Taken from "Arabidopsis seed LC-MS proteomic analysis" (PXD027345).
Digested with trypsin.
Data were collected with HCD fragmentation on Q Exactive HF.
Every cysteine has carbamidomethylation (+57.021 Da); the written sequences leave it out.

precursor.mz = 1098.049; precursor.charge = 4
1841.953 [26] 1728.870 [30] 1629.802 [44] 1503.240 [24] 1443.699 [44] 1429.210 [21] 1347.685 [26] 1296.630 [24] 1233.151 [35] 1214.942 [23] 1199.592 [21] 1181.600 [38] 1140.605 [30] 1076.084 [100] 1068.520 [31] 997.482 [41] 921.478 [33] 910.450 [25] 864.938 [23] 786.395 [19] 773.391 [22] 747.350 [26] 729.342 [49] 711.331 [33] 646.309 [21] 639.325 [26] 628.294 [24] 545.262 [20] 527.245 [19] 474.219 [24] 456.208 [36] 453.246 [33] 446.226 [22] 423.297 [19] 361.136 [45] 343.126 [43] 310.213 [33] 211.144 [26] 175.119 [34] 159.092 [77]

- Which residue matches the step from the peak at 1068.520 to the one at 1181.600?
  The gap amounts to 113.080; the matching residue is leucine or isoleucine (L/I) at residue mass 113.084.

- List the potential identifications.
  SGDTIATTPGVAQWFYNDGQEPLVIVSVFDLASHQNQLDR
Estimated confidence: 99%

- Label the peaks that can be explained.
  1076.08 [y19²⁺], 159.09 [imm W], 729.34 [b8-H2O], 361.14 [b4], 1629.80 [y14], 1443.70 [y12], 343.13 [b4-H2O], 997.48 [y8], 1181.60 [y10], 456.21 [b5-H2O], 1233.15 [y22²⁺], 175.12 [y1], 921.48 [y16²⁺], 453.25 [int(PGVAQ)], 310.21 [int(PLV)], 1068.52 [y9], 1140.61 [y20²⁺], 1728.87 [y15], 1347.69 [y24²⁺], 639.33 [int(PGVAQW)], 1841.95 [y16], 211.14 [int(PL)], 747.35 [b8], 910.45 [y7], 474.22 [b5], 1296.63 [y11], 628.29 [b7-H2O], 864.94 [y15²⁺], 1214.94 [y32³⁺], 446.23 [a5], 773.39 [y6], 1429.21 [y25²⁺], 1199.59 [b13], 646.31 [b7], 545.26 [b6], 527.25 [b6-H2O], 423.30 [int(PLVI)]